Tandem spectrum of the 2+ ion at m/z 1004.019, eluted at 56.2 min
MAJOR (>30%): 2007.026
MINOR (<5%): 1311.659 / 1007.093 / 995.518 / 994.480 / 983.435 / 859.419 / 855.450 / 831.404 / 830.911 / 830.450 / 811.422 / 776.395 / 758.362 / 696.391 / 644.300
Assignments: [(696.391, "y6+"), (811.422, "y7+ +D"), (1311.659, "b12+"), (830.911, "b15++ +YVS"), (776.395, "b7-NH3+"), (995.518, "p-NH3++"), (2007.026, "p+")]
Call: TSLNYTITSSKDYVSLSK
Posterior probability: 0.60

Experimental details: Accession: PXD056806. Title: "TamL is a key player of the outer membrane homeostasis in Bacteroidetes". Species of origin: Flavobacterium johnsoniae. Recorded for this sample: medium: CYE medium. Digestion protease: trypsin. Run on timsTOF Pro.